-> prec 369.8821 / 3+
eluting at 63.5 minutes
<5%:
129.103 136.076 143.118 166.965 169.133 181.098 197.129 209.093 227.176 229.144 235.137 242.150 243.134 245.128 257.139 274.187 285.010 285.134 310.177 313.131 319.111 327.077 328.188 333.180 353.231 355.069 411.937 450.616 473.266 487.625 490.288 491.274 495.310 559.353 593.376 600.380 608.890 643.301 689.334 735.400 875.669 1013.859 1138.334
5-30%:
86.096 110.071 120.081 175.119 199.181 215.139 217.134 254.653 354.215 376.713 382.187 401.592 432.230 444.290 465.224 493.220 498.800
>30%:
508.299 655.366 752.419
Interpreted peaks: 752.419 is y6 | 508.299 is y4 | 655.366 is y5 | 376.713 is y6++ | 432.230 is y7-H2O++ | 86.096 is imm(L/I) | 254.653 is y4++ | 215.139 is LE-CO internal | 199.181 is a2 | 382.187 is PFH internal | 110.071 is imm(H) | 175.119 is y1 | 217.134 is PF-CO internal | 354.215 is y3-NH3 | 120.081 is imm(F) | 257.139 is FH-CO internal | 328.188 is y5++ | 243.134 is LE internal | 735.400 is y6-NH3 | 285.134 is FH internal | 227.176 is b2 | 274.187 is y2 | 245.128 is PF internal | 197.129 is PV internal | 490.288 is y4-H2O | 169.133 is PV-CO internal | 353.231 is y3-H2O | 491.274 is y4-NH3
Candidates:
#1 ILEPFHPVR (99%)
Formula: C53H82N14O12
Calculated mass: 1106.6237 Da
Explained intensity: 77%
Backbone bonds with an ion: 6 of 8
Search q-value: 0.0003
Protein: NADH dehydrogenase [ubiquinone] 1 subunit C2 (Ndufc2, Q9CQ54)
Location: 112-120
Taxon: Mus musculus
Cleavage: one end was not made by the enzyme
Residues whose order the peaks leave open: H6-P7

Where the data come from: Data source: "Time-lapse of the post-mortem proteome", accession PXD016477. The sample was prepared from Mus musculus. Sample details: strain: CBB6F1; material: mandible (dentary); genotype: wild type; treatment: post-mortem at 21 °C; time: 24 h post-mortem. The protein sample was treated with trypsin for digestion. The experiment used Q Exactive as its mass spectrometer.